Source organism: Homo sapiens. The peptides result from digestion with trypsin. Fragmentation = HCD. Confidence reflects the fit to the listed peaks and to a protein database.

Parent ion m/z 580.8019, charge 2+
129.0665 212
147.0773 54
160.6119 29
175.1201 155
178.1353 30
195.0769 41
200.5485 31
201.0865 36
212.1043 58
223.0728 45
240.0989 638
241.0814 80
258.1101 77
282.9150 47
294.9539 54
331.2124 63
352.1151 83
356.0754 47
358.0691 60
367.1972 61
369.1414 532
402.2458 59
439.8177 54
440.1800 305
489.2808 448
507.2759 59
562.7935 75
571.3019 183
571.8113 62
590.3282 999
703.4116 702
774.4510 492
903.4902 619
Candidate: Q(deam)QEALTSAGVR
P(correct): 75%
Lower-ranked matches: QQ(deam)EALTSAGVR 20%
The fragments leave the site open.
Precursor neutral mass: 1159.589 Da
Identified fragments for the leading candidate:
- 590.3282: y6
- 703.4116: y7
- 240.0989: b2-H2O
- 903.4902: y9
- 369.1414: b3-H2O
- 774.4510: y8
- 489.2808: y5
- 440.1800: b4-H2O
- 129.0665: int. AG
- 175.1201: y1
- 241.0814: b2-NH3
- 258.1101: b2
- 331.2124: y3
- 402.2458: y4
- 507.2759: y10-H2O++
- 201.0865: int. EA